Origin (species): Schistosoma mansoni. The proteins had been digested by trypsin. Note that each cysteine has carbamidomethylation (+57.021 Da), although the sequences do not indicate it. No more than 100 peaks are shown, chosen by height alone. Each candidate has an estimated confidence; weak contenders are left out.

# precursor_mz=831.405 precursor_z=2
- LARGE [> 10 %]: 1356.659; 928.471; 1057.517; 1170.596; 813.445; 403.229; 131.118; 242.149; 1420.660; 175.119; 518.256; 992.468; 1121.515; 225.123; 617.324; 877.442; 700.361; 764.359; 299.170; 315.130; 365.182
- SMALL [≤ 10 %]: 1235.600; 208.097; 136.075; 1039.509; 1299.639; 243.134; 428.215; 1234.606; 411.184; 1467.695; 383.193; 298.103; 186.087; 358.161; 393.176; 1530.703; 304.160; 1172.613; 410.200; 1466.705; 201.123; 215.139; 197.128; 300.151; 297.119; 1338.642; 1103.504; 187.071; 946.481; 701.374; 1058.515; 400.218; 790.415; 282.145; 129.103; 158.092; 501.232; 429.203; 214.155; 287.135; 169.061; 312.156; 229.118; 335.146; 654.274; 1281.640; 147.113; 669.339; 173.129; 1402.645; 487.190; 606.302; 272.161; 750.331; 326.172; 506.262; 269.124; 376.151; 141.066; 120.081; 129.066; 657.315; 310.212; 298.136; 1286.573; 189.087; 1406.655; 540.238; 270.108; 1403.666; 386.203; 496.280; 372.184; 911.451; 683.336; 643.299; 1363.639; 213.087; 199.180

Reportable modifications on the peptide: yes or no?
Yes, it bears oxidation on M9.

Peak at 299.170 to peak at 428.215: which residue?
For a gap of 129.045, the match is glutamate (E), with residue mass 129.043.

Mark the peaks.
175.119 -> y1, 304.160 -> y2, 403.229 -> y3, 518.256 -> y4, 617.324 -> y5, 764.359 -> y6, 877.442 -> y7, 992.468 -> y8, 1121.515 -> y9, 1234.606 -> y10, 1363.639 -> y11, 1420.660 -> y12, 242.149 -> b2, 299.170 -> b3, 428.215 -> b4, 158.092 -> y1-NH3, 287.135 -> y2-NH3, 386.203 -> y3-NH3, 501.232 -> y4-NH3, 700.361 -> y6-CH4SO, 813.445 -> y7-CH4SO, 928.471 -> y8-CH4SO, 1057.517 -> y9-CH4SO, 1103.504 -> y9-H2O, 1170.596 -> y10-CH4SO, 1299.639 -> y11-CH4SO, 1356.659 -> y12-CH4SO, 1402.645 -> y12-H2O, 1530.703 -> y13-H2O, 225.123 -> b2-NH3, 282.145 -> b3-NH3, 410.200 -> b4-H2O, 411.184 -> b4-NH3, 214.155 -> a2, 400.218 -> a4, 297.119 -> QGE-H2O internal, 315.130 -> QGE internal, 358.161 -> LED internal, 376.151 -> DLM(ox) internal, 1058.515 -> y9-CH4SO iso1, 1235.600 -> y10 iso1

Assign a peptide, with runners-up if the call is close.
LQGELEDLM(ox)VDVER (0.99)

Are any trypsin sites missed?
No.

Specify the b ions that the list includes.
b2, b3 and b4.

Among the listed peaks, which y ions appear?
y1, y2, y3, y4, y5, y6, y7, y8, y9, y10, y11 and y12.